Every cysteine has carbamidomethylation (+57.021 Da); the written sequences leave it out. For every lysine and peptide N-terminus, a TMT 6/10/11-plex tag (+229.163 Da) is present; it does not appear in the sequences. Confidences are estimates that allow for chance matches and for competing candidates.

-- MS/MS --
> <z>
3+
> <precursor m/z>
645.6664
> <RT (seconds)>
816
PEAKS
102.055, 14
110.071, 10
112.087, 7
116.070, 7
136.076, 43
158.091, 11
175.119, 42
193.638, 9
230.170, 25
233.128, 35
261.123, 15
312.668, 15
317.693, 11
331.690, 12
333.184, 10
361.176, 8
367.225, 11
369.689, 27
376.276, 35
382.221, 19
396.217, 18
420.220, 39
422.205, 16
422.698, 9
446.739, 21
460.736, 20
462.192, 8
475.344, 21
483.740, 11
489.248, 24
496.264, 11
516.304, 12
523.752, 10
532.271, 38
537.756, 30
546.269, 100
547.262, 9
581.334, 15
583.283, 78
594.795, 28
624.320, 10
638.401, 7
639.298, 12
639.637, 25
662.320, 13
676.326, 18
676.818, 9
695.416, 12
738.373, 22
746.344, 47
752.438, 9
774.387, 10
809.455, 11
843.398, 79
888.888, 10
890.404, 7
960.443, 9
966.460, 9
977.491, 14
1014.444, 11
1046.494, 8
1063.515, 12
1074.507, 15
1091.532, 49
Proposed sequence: HEQNIDCGGGYVK (99%)
Mods: only the fixed ones | Intensity explained: 22% | Neutral mass: 1933.977 Da
Ion assignments: 376.28 y1, 475.34 y2, 638.40 y3, 695.42 y4, 752.44 y5, 809.46 y6, 367.23 b1, 496.26 b2, 624.32 b3, 312.67 b3++, 738.37 b4, 369.69 b4++, 966.46 b6, 483.74 b6++, 361.18 b4-NH3++, 102.06 immonium E, 110.07 immonium H, 136.08 immonium Y

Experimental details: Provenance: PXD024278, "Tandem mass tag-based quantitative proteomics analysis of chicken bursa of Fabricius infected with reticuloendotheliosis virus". Sample species: Gallus gallus. Bursa ground in liquid nitrogen, TCA/acetone precipitation, SDS lysis, trypsin digestion, TMT labelling and pooling, high-pH reversed-phase fractionation into 6 fractions; nanoLC (EASY-nLC 1000) Q Exactive Plus DDA. Conditions of this sample: strain: specific-pathogen-free chicken; material: bursa of Fabricius; fraction: 5. Digestion protease: trypsin. Tandem mass spectra were obtained on Q Exactive Plus by means of HCD fragmentation.